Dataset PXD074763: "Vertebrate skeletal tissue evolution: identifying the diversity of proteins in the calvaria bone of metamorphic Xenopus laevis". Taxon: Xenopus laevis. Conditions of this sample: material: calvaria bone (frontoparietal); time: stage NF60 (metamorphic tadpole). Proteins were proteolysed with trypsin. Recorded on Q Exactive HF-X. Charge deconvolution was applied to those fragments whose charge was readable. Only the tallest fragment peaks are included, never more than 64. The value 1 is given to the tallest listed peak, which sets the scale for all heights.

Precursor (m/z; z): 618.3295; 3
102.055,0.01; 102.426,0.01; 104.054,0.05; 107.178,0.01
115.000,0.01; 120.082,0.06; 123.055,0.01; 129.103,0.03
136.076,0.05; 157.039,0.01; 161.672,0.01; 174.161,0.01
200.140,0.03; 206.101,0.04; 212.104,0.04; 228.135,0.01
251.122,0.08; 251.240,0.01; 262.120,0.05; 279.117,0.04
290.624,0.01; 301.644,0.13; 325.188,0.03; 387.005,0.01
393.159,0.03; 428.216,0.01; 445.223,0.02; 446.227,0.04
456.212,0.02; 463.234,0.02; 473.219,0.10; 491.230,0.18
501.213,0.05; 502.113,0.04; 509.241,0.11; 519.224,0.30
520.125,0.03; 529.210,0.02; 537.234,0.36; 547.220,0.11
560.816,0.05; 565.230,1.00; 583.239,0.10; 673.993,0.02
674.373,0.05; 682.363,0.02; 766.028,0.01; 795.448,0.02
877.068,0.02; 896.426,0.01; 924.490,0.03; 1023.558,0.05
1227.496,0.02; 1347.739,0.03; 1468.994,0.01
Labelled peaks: 682.363 (y6) | 795.448 (y7) | 924.490 (y8) | 1023.558 (y9) | 1347.739 (y12) | 674.373 (y12++) | 279.117 (b2) | 393.159 (b3) | 129.103 (y1-H2O) | 251.122 (a2) | 102.055 (immonium E) | 104.054 (immonium M) | 120.082 (immonium F)
Proposed peptide: MFNLPNLVELNLGHNK
Confidence: 0.90
Chemical formula: C83H133N23O23S | Share of listed intensity explained: 14% | Backbone bonds with an ion: 7 of 15 | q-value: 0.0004 | Measured neutral mass: 1851.967 Da | Residues the ladder does not order: M1-F2, P5-L7, N11-K16